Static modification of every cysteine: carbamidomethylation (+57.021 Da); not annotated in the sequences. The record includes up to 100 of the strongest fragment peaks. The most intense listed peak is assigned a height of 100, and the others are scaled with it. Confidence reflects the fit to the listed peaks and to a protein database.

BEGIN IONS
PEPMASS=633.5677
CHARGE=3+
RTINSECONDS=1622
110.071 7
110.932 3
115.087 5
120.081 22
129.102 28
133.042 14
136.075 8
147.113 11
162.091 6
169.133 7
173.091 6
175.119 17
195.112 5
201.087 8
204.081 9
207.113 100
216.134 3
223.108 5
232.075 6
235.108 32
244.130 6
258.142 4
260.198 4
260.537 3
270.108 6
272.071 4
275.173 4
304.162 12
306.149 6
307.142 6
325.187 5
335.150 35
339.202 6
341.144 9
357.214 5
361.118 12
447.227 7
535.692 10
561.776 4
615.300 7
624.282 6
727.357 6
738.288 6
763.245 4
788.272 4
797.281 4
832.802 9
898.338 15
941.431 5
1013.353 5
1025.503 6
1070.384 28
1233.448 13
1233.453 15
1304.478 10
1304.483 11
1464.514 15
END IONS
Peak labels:
120.081  immonium F
133.042  immonium C(cam)
136.075  immonium Y
173.091  int(AE-CO)
175.119  y1
201.087  int(AE)
204.081  int(CA-CO)
207.113  a2
216.134  int(KD-CO)
232.075  int(CA)
235.108  b2
244.130  int(KD)
306.149  b3
335.150  y2
361.118  int(AEC)
535.692  y8^2
788.272  y12-H2O^2
797.281  y12^2
832.802  y13^2
898.338  y6
1013.353  y7
1070.384  y8
1233.448  y9
1304.483  y10
1464.514  y11
Possible identities: {"SFAECAYGDCCKDCR": 0.99}
PTMs: only the fixed ones; Molecular formula: C74H111N23O28S4; Precursor error: -2.1 ppm; Share of listed intensity explained: 64%; Cleavages seen: 10 of 14; Species: Homo sapiens; Residues whose order the peaks leave open: S1-F2, C10-D13

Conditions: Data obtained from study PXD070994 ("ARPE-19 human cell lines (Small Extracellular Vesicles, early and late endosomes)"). Sample origin: Homo sapiens. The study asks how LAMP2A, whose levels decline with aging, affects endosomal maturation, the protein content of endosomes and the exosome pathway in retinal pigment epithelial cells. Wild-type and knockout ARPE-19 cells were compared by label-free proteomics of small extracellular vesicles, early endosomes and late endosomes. Recorded for this sample: strain: ARPE-19; material: late endosomes; genotype: wild type. Protein cleavage by trypsin. The mass spectrometer used for acquisition was Q Exactive HF.